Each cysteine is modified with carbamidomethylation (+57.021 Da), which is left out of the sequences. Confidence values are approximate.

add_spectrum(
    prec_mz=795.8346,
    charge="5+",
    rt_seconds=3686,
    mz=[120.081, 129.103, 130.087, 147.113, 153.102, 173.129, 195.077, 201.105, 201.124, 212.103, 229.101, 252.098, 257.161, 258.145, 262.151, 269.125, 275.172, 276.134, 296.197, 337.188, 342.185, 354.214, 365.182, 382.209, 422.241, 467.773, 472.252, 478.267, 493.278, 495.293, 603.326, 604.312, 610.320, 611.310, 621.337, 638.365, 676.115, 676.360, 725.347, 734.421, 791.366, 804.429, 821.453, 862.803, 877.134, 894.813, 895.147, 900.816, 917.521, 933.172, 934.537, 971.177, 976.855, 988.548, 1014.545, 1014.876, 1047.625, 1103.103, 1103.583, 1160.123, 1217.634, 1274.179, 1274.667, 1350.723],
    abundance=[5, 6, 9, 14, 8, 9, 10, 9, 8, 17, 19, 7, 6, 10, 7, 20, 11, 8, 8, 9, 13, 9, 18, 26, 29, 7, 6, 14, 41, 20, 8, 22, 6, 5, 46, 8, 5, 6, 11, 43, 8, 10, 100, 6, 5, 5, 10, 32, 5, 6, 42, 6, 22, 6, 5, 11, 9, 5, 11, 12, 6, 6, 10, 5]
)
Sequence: NPGLLDDPNLVVKINGKHYNWAVAAPMILSLQAFQK (0.99)
PTMs: none | Theoretical neutral mass: 3974.1240 Da | Mass error: +3.2 ppm | Bond coverage: 18 of 35 | Protein match: Phosphatidate phosphatase LPIN3 (LPIN3, Q9BQK8) | Precursor neutral mass: 3974.137 Da | Residues the ladder does not order: N1-P2, P8-A24
Fragment annotation: 120.081 Imm-F; 129.103 y1-H2O; 130.087 y1-NH3; 147.113 y1; 173.129 internal LS-CO; 195.077 b2-NH3; 201.105 internal PM-CO; 201.124 internal LS; 212.103 b2; 229.101 internal PM; 252.098 b3-NH3; 257.161 y2-H2O; 258.145 y2-NH3; 269.125 b3; 275.172 y2; 276.134 internal FQ; 342.185 internal PMI; 354.214 a4; 365.182 b4-NH3; 382.209 b4; 422.241 y3; 467.773 y8 2+; 478.267 b5-NH3; 493.278 y4; 495.293 b5; 604.312 y5-NH3; 610.320 b6; 621.337 y5; 638.365 y11 2+; 725.347 b7; 734.421 y6; 804.429 y7-NH3; 821.453 y7; 877.134 b24 3+; 900.816 b25 3+; 933.172 b26 3+; 934.537 y8; 976.855 b27 3+; 1014.545 b28 3+; 1014.876 b28 3+ isotope; 1047.625 y9; 1350.723 b25 2+

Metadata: The sample was taken from Homo sapiens. Protease: trypsin. The data were collected using HCD fragmentation.